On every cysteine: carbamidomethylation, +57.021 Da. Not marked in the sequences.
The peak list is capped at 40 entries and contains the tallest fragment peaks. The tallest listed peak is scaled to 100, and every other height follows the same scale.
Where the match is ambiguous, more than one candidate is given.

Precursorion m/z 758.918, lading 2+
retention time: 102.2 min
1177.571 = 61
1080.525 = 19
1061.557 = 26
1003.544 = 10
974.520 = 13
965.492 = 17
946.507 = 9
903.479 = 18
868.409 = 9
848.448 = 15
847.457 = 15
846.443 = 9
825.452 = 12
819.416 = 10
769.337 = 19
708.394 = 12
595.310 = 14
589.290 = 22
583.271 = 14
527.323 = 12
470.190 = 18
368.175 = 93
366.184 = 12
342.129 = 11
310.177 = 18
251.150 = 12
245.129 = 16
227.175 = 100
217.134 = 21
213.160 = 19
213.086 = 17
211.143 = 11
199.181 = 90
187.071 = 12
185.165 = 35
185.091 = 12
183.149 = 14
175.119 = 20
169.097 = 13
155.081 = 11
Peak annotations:
- 310.177: y2+ +YK
- 595.310: y5+ +ADV
- 708.394: y6+ +I
- 965.492: y8+ +EQ
- 1080.525: y9+ +D
- 1177.571: y10+ +P
- 589.290: y10++
- 227.175: b2+ +IL
- 819.416: y7-NH3+
- 199.181: a2+
- 183.149: int. LP-CO
- 185.091: int. PD-CO
- 187.071: int. AD
- 211.143: int. LP
- 213.086: int. PD
- 342.129: int. PDE
- 470.190: int. PDEQ
- 583.271: int. PDEQI
Candidates, best first:
- ILLPDEQIADVYK (confidence 99%)
Elemental formula: C70H113N15O22 | Explained intensity: 53% | Bond coverage: 7 of 12 | Source protein: Ketol-acid reductoisomerase (NADP(+)) (ilvC, Q1LPX7) | Residues: 78-90

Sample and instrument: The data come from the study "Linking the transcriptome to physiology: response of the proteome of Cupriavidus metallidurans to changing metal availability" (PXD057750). The sample derives from Cupriavidus metallidurans CH34. The peptides come from proteins digested with trypsin. MS2 spectra: HCD, acquired on Orbitrap Exploris 480.